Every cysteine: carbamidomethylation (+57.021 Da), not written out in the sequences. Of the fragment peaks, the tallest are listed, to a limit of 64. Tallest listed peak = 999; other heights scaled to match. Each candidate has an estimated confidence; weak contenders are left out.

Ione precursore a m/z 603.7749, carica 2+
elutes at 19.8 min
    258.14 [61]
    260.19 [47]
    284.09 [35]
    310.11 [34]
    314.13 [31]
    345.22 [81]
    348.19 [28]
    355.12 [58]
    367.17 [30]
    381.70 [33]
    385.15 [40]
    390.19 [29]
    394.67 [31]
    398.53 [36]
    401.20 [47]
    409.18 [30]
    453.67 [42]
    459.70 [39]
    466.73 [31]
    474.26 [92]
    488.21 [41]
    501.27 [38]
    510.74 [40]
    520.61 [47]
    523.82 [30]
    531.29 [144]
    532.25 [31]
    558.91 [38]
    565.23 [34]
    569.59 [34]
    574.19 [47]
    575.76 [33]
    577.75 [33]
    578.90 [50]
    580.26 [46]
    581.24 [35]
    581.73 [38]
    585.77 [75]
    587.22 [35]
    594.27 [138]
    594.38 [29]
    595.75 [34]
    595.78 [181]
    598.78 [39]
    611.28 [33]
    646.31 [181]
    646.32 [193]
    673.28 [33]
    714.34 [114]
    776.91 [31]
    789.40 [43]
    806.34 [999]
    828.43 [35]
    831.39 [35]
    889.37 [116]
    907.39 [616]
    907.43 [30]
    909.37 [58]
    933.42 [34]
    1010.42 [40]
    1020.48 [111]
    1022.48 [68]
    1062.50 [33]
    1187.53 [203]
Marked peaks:
345.22	y3
394.67	y7-H2O^2+
401.20	b4
474.26	y4
510.74	y9^2+
531.29	y5
646.32	y6
806.34	y7
907.39	y8
1020.48	y9
Peptide call: GELTCDGEAVR
Est. probability: 99%
Elemental formula: C47H79N15O20S | Monoisotopic mass: 1205.5347 Da | Protein's organism: Caulobacter vibrioides | Stretches of unproven order: G1-E2, A9-R11

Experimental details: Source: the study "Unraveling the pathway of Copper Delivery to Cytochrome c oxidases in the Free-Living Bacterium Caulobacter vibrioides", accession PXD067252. Sample from Caulobacter vibrioides NA1000. The sample: strain: NA1000; material: whole cells. The digest was prepared with trypsin. Spectra were acquired on timsTOF Pro.